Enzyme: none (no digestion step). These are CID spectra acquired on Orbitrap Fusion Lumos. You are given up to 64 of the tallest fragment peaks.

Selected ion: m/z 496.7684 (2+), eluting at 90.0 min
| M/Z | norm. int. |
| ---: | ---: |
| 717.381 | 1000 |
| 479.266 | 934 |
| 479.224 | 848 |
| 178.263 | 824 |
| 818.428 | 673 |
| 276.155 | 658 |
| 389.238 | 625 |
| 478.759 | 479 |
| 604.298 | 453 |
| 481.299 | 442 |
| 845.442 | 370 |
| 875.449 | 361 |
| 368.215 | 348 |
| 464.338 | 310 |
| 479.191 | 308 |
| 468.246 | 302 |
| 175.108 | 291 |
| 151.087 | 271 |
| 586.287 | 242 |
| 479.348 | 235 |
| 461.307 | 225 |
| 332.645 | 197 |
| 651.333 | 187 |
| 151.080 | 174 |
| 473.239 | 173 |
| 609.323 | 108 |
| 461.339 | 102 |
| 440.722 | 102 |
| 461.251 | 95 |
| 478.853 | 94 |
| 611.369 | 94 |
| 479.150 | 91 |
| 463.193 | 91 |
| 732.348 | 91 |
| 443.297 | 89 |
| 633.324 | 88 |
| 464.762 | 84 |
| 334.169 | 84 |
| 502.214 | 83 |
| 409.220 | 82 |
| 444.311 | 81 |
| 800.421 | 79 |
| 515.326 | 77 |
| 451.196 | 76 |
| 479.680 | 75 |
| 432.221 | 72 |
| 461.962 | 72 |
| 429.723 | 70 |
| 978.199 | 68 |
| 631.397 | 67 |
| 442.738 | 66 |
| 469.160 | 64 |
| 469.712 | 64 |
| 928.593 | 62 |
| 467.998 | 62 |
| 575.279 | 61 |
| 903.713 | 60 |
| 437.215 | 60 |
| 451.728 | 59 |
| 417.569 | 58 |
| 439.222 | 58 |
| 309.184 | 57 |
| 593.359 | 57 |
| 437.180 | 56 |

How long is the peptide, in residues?
It has 9 residues.

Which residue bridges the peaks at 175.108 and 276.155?
Gap of 101.047 observed, consistent with residue mass 101.048 for threonine (T).

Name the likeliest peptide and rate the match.
1. EIVDFLTGV | 99%

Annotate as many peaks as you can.
175.108 y2, 276.155 y3, 389.238 y4, 439.222 b4-18, 586.287 b5-18, 604.298 b5, 633.324 y6-18, 651.333 y6, 717.381 b6, 800.421 b7-18, 818.428 b7, 875.449 b8

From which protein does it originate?
KAT8 regulatory NSL complex subunit 3 (KANSL3, Q9P2N6), residues 463 to 471.